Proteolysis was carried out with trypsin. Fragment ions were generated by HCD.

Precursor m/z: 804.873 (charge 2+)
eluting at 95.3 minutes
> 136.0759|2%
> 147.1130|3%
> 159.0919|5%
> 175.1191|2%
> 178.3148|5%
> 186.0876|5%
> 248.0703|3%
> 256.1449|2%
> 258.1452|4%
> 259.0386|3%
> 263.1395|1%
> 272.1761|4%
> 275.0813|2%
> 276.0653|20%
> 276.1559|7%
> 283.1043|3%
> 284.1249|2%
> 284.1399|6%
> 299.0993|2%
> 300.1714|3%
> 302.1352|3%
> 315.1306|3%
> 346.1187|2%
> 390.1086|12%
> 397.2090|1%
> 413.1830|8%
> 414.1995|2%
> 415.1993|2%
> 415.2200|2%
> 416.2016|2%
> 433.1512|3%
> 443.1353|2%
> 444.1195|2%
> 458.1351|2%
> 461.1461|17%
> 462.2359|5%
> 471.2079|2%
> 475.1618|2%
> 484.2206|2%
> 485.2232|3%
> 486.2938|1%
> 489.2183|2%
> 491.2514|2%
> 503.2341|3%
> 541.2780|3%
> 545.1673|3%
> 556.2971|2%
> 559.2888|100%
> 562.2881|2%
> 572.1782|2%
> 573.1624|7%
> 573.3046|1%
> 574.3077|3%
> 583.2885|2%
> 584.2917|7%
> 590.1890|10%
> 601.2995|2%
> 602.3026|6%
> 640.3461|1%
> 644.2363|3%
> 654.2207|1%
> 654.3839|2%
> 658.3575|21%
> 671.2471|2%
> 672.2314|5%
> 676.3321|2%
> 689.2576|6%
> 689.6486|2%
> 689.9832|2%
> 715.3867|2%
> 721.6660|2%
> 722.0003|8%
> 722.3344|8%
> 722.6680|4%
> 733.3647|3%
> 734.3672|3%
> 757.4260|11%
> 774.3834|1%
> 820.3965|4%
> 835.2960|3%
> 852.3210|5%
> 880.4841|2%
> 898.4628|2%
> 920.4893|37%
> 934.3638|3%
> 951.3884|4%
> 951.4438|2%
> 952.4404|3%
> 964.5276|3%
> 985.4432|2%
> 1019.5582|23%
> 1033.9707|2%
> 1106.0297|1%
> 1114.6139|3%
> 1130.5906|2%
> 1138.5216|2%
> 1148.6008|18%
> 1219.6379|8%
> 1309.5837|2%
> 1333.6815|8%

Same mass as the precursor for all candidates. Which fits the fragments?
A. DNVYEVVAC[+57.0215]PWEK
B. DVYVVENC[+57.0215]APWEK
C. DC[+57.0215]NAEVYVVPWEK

C; DC[+57.0215]NAEVYVVPWEK.

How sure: almost certain, 99%
Identified fragments: 136.08 is imm. Y | 147.11 is y1 | 159.09 is imm. W | 186.09 is NA internal | 248.07 is a2 | 256.14 is PW-CO internal | 258.15 is y2-H2O | 263.14 is VY internal | 275.08 is C[+57.0215]N internal | 276.07 is b2 | 276.16 is y2 | 284.14 is PW internal | 315.13 is NAE internal | 346.12 is C[+57.0215]NA internal | 390.11 is b3 | 413.18 is PWE internal | 414.20 is NAEV internal | 433.15 is a4 | 443.14 is b4-H2O | 444.12 is b4-NH3 | 461.15 is b4 | 462.24 is y3 | 475.16 is C[+57.0215]NAE internal | 491.25 is EVYV internal | 541.28 is y4-H2O | 559.29 is y4 | 572.18 is b5-H2O | 573.16 is b5-NH3 | 590.19 is b5 | 640.35 is y5-H2O | 658.36 is y5 | 671.25 is b6-H2O | 672.23 is b6-NH3 | 689.26 is b6 | 757.43 is y6 | 835.30 is b7-NH3 | 852.32 is b7 | 920.49 is y7 | 934.36 is b8-NH3 | 951.39 is b8 | 1019.56 is y8 | 1130.59 is y9-H2O | 1148.60 is y9 | 1219.64 is y10 | 1333.68 is y11